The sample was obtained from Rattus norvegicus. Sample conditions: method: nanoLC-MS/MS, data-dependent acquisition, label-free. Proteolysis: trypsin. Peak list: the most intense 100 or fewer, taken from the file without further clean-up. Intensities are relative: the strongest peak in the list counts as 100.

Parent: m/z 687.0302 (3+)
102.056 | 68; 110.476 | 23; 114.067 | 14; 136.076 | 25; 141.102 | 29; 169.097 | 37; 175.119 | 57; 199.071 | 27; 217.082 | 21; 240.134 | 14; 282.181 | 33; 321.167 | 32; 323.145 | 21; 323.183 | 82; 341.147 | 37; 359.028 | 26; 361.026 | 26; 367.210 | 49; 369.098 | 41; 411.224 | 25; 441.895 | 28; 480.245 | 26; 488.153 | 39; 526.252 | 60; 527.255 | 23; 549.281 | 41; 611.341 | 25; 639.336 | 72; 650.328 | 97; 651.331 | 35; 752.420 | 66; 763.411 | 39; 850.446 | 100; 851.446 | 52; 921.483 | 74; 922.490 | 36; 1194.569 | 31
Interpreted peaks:
| m/z | ion |
|---|---|
| 175.119 | y(1) |
| 549.281 | y(4) |
| 650.328 | y(5) |
| 763.411 | y(6) |
| 850.446 | y(7) |
| 921.483 | y(8) |
| 1194.569 | y(11) |
| 169.097 | b(2) |
| 282.181 | b(3) |
| 411.224 | b(4) |
| 526.252 | b(5) |
| 639.336 | b(6) |
| 752.420 | b(7) |
| 141.102 | a(2) |
| 611.341 | a(6) |
| 199.071 | SE-H2O internal |
| 217.082 | SE internal |
| 102.056 | E immonium |
| 527.255 | b(5) M+1 |
| 651.331 | y(5) M+1 |
| 851.446 | y(7) M+1 |
| 922.490 | y(8) M+1 |
Assignment: PALEDLLLGSEASLTC[+57.0215]TLR, probability 99%
Mods: carbamidomethylation on C16 | Molecular formula: C88H151N23O31S | Theoretical neutral mass: 2058.0667 Da | Error: +1.0 ppm | Matched intensity: 68% | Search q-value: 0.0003 | Observed mass: 2058.069 Da